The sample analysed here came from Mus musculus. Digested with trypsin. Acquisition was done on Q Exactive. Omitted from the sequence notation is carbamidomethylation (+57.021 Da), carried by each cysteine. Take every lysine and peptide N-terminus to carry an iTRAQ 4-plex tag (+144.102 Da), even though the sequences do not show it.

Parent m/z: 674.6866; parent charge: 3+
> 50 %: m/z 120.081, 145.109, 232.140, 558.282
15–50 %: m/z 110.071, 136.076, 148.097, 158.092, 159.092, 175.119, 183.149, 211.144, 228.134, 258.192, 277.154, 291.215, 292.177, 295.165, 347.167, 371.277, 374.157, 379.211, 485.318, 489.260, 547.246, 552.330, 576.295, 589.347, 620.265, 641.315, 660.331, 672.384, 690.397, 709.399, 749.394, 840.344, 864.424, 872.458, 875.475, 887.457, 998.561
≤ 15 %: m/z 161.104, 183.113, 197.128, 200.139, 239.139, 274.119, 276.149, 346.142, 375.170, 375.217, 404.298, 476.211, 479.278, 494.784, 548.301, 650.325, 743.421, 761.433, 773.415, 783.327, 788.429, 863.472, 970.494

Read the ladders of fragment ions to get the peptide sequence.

Precursor m/z 674.6866, charge 3+, neutral mass 2021.038 Da.

Reading the y ions from the C-terminus, with water plus a proton (19.018) as the start:
y1 175.119: +156.101 = R
y2 232.140: +57.021 = G
y3 347.167: +115.027 = maybe D
y4 476.211: +129.044 = E
y5 547.246: +71.035 = A
y6 660.331: +113.085 = L/I
y7 773.415: +113.084 = L/I
y8 887.457: +114.042 = N
MH+ - last y ion: 1134.59 = an open gap

We read the b series from the N-terminus, starting from a proton (1.007):
b1 292.177: +291.170 = F with the terminal +144.10
b2 379.211: +87.034 = S
b4 589.347: +210.136 = perhaps L/I + P (order unknown)
b5 690.397: +101.050 = T
b6 761.433: +71.036 = A
b7 875.475: +114.042 = N

The complement of y 887.457 lies 260.12 from b 875.475: perhaps L/I + M(+15.99), or P + Y (order unknown)

Result: FS[210.136 Da]TAN[260.12 Da]NLLAE[115.027 Da]GR, incomplete where a mass is shown. L stands for leucine or isoleucine, which have the same mass.

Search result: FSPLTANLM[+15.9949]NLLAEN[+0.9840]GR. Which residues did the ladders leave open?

- PL: calculated 210.137, observed 210.136
- LM[+15.9949]: calculated 260.119, observed 260.12
- N[+0.9840]: calculated 115.027, observed 115.027
Peptide mass: 2021.037 Da (calculated).

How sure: 99%
Annotation: 120.081 -> immonium F | 145.109 -> intact tag | 158.092 -> y1-NH3 | 175.119 -> y1 | 232.140 -> y2 | 292.177 -> b1 | 347.167 -> y3 | 375.170 -> internal NLM[+15.9949] | 379.211 -> b2 | 476.211 -> y4 | 547.246 -> y5 | 589.347 -> b4 | 660.331 -> y6 | 672.384 -> b5-H2O | 690.397 -> b5 | 743.421 -> b6-H2O | 761.433 -> b6 | 773.415 -> y7 | 875.475 -> b7 | 887.457 -> y8 | 970.494 -> y9-CH4SO